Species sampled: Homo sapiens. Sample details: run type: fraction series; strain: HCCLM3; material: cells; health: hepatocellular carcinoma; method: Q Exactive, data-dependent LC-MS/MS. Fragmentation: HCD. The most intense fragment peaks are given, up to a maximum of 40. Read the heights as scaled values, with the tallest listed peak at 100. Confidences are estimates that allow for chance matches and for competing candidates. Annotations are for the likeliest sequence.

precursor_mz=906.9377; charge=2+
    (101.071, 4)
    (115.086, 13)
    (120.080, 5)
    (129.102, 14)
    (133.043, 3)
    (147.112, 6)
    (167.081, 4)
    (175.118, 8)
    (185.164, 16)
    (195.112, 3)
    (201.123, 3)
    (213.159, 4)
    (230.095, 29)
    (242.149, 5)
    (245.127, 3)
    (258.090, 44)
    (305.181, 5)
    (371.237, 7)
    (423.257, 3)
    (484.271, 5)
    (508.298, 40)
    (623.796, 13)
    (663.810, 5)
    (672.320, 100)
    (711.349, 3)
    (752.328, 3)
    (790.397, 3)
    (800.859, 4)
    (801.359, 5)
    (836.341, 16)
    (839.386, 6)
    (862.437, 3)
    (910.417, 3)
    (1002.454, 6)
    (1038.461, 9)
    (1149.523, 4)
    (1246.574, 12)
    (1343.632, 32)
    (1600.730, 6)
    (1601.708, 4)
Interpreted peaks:
- 175.118: y1
- 371.237: y3
- 508.298: y4
- 839.386: y7
- 1002.454: y8
- 1149.523: y9
- 1246.574: y10
- 623.796: y10^2
- 1343.632: y11
- 672.320: y11^2
- 752.328: y12^2
- 1600.730: y13
- 800.859: y13^2
- 213.159: b2
- 663.810: y11-NH3^2
- 185.164: a2
- 195.112: PP internal
- 230.095: PC(+57.02)-CO internal
- 245.127: PF internal
- 258.090: PC(+57.02) internal
- 120.080: imm. F
- 133.043: imm. C(cam)
- 801.359: y13^2 iso1
Best hit: VIPC(+57.02)PPFYESDHPVR
Estimated confidence: 99%
Mods: carbamidomethylation on C4
Elemental formula: C83H121N21O23S
Precursor mass error: -3.1 ppm
Backbone bonds with an ion: 10 of 14
Species: Homo sapiens
Observed mass: 1811.861 Da
Residues whose order the peaks leave open: V1-I2, E9-D11, P13-V14